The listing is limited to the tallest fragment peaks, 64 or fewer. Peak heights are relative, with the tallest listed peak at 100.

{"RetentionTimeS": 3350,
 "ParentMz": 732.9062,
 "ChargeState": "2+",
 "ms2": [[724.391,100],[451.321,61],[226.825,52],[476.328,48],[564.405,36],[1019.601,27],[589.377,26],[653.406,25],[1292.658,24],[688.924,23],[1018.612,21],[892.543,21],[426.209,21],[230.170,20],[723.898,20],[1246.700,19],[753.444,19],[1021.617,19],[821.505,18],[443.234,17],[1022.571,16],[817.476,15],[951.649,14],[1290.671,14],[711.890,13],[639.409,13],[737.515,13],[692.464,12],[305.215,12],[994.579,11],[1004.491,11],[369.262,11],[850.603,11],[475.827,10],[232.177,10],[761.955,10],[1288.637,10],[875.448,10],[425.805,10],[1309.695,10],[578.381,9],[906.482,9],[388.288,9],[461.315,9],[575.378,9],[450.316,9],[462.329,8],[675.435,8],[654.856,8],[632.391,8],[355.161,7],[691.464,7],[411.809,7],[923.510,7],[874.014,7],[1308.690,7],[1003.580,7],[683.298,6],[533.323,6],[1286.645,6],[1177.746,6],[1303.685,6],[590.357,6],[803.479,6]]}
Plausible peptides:
- (tmtpro)-REWFVPGNR [0.99]
Mods: a TMTpro tag on the N-terminus
Monoisotopic mass: 1463.7958 Da
Error: +1.4 ppm
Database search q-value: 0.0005
Order not fixed by the main ion series: W3-F4, P6-R9
Matched peaks: {"whole tag": 305.215, "y4-NH3": 426.209, "y4": 443.234, "b1": 461.315, "b2": 590.357, "precursor-H2O²⁺": 723.898, "precursor-NH3²⁺": 724.391, "y7": 875.448, "b4-NH3": 906.482, "b4": 923.510, "a5": 994.579, "y8": 1004.491, "b5": 1022.571}
Probably mixed in: (tmtpro)-K(tmtpro)LTPEQAEQIK(tmtpro) (3+, m/z 733.12): y1 451.321, y2 564.405, y3 692.464, y4 821.505, b2 850.603, y5 892.543, b3 951.649, b5 1177.746, y8 1246.700

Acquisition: Digestion enzyme: trypsin. What were the spectra measured on? Orbitrap Fusion Lumos.